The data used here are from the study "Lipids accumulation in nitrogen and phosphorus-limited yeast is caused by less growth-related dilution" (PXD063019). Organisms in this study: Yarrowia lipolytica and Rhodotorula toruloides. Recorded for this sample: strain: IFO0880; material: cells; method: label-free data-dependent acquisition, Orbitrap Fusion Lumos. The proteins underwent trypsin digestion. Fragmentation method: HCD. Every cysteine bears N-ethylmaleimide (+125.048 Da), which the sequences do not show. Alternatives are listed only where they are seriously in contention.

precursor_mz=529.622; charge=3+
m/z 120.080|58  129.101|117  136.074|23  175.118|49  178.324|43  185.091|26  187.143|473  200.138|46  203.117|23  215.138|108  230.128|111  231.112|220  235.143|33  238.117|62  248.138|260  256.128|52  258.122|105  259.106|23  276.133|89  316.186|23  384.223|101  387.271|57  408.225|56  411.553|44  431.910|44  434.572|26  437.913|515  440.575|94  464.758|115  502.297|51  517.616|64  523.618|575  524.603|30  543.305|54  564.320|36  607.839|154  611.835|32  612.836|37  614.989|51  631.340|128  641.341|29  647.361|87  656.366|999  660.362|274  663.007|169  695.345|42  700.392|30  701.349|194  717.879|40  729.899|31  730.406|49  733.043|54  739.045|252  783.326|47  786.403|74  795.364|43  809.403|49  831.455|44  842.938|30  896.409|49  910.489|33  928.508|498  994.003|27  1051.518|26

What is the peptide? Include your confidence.
QFPSAKPTVEDLVR (confident)

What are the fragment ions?
175.118  y1 +R
387.271  y3 +LV
502.297  y4 +D
631.340  y5 +E
730.406  y6 +V
831.455  y7 +T
928.508  y8 +P
464.758  y8^2+
564.320  y10^2+ +AK
607.839  y11^2+ +S
656.366  y12^2+ +P
437.913  y12^3+
729.899  y13^2+ +F
276.133  b2 +QF
910.489  y8-H2O
647.361  y12-H2O^2+
258.122  b2-H2O
259.106  b2-NH3
641.341  b6-H2O
248.138  a2
523.618  precursor-H2O^3+
185.091  internal-PS
200.138  internal-AK
238.117  internal-PSA-H2O
256.128  internal-PSA
384.223  internal-PSAK
120.080  F immonium